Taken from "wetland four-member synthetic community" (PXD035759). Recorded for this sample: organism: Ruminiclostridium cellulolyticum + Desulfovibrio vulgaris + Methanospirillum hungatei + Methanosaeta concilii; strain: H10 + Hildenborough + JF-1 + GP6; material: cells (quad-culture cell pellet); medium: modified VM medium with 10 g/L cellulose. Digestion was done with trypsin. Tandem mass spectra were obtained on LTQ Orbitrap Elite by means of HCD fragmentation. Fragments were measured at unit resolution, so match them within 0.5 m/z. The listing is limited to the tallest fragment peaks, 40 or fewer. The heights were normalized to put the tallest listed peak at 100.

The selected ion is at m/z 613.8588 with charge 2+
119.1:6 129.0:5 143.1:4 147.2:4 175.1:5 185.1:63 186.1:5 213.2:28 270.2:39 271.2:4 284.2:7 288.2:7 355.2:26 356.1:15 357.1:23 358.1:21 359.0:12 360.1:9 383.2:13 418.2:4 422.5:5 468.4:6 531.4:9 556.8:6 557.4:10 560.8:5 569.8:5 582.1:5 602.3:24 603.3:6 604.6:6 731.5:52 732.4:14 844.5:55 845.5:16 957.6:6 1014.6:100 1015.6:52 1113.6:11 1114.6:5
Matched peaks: 175.1: y1 +R; 288.2: y2 +L; 531.4: y4 +NE; 602.3: y5 +A; 731.5: y6 +E; 844.5: y7 +L; 957.6: y8 +L; 1014.6: y9 +G; 1113.6: y10 +V; 557.4: y10^2; 213.2: b2 +IV; 270.2: b3 +G; 383.2: b4 +L; 185.1: a2; 355.2: a4; 468.4: a5; 603.3: y5 isotope; 732.4: y6 isotope; 845.5: y7 isotope; 1015.6: y9 isotope; 1114.6: y10 isotope
First choice: IVGLLEANELR (confidence 99%)
PTMs: none
Molecular formula: C54H95N15O17
Theoretical neutral mass: 1225.7030 Da
Precursor mass error: +0.0 ppm
Cleavages seen: 9 of 10
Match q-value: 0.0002
From protein: Septum site-determining protein MinD (Ccel_2558, B8I6C1)
Residues whose order the peaks leave open: N8-E9